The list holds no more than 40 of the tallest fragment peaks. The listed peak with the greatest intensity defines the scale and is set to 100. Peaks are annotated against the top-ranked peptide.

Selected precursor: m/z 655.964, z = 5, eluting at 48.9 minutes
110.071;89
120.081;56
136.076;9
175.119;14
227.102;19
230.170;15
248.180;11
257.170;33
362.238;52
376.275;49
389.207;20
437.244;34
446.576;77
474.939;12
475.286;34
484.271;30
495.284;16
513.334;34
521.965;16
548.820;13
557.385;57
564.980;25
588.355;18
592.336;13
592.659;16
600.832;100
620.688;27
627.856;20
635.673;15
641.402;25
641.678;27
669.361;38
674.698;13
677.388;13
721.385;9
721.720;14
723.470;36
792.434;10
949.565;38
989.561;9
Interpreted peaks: 376.275 is y1 +K[TMT6plex] | 513.334 is y2 +H | 257.170 is y2²⁺ | 723.470 is y4 +PL | 362.238 is y4²⁺ | 949.565 is y6 +PE | 475.286 is y6²⁺ | 548.820 is y7²⁺ +F | 592.336 is y8²⁺ +S | 627.856 is y9²⁺ +A | 677.388 is y10²⁺ +V | 792.434 is y12²⁺ +TE | 389.207 is b4²⁺ | 989.561 is b6 +IV | 495.284 is b6²⁺ | 600.832 is b8²⁺ +PN | 669.361 is b9²⁺ +H | 446.576 is b9³⁺ | 484.271 is b10³⁺ +L | 521.965 is b11³⁺ +L | 564.980 is b12³⁺ +E | 641.678 is b14³⁺ +TE | 674.698 is b15³⁺ +V | 227.102 is int(PE) | 110.071 is imm. H | 120.081 is imm. F | 230.170 is cleaved tag
Putative peptide: [TMT6plex]-RFEDIVPNHLLETEVASFPEPLHK[TMT6plex] (firm, 99%)
Mods: a TMT 6/10/11-plex tag on the N-terminus and a TMT 6/10/11-plex tag on K24
Theoretical neutral mass: 3274.7756 Da
Share of listed intensity explained: 77%
Cleavages seen: 15 of 23
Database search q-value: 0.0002
Protein match: Phosphoribosylaminoimidazole-succinocarboxamide synthase (purC, A0ABX6NNK1)
Precursor neutral mass: 3274.784 Da

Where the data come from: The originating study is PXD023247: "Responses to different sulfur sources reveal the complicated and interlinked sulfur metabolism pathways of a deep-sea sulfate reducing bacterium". The analysed material came from Oceanidesulfovibrio marinus. Experimental condition: run type: fraction series; strain: CS1; material: cells. The proteins were cleaved with trypsin. Acquired on Q Exactive Plus with HCD.